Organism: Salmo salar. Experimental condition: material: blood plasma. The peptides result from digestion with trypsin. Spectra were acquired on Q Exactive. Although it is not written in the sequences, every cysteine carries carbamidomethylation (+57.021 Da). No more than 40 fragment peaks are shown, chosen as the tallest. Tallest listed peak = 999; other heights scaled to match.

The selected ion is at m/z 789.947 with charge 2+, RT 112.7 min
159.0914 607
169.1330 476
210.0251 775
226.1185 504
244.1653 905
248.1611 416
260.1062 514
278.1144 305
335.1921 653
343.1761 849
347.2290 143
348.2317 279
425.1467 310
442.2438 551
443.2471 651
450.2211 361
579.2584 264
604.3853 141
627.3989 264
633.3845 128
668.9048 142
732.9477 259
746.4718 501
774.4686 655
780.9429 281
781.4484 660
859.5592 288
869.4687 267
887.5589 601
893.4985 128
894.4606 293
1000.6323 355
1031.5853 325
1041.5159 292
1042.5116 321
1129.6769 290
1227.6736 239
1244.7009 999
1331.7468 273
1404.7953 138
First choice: RPFLLFILEDSTK, firm
Monoisotopic mass: 1577.8817 Da; Matched intensity: 44%; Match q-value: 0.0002; Protein match: Alpha-1-antitrypsin homolog (LOC106608112, A0A1S3SAE4); Protein positions: 400-412; Taxon: Salmo salar; Specificity: one end was not made by the enzyme
Peak annotations: 248.1611 = y_2, 335.1921 = y_3, 450.2211 = y_4, 579.2584 = y_5, 627.3989 = b_5, 746.4718 = a_6, 774.4686 = b_6, 780.9429 = prec-H2O++, 781.4484 = prec-NH3++, 859.5592 = a_7, 887.5589 = b_7, 1000.6323 = b_8, 1129.6769 = b_9, 1227.6736 = b_10-NH3, 1244.7009 = b_10, 1331.7468 = b_11, 1404.7953 = y_12-H2O